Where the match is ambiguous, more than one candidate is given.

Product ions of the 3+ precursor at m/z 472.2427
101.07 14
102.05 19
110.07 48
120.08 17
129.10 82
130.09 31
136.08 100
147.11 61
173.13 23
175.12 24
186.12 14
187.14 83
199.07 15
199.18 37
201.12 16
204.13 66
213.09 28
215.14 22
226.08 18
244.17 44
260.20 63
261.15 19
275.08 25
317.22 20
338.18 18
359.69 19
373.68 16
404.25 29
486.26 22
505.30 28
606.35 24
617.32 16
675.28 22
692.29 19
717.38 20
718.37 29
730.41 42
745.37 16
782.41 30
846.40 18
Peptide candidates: {"ENTVHEVTTSIGK": "confident"}
Mods: none; Chemical formula: C59H99N17O23; Theoretical neutral mass: 1413.7100 Da; Precursor error: -2.6 ppm; Intensity explained: 40%; Cleavages seen: 7 of 12; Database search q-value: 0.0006; Peptide ends: one end was not made by the enzyme; Residues the ladder does not order: E1-V4, H5-V7
Explained peaks: y1 147.11; y2 204.13; y3 317.22; y4 404.25; y5 505.30; y6 606.35; y9^2 486.26; y1-H2O 129.10; y1-NH3 130.09; y2-H2O 186.12; b2-H2O 226.08; b6-H2O 692.29; a1 102.05; internal TVH 338.18; imm(H) 110.07

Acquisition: The proteins had been digested by trypsin. Fragmented using HCD.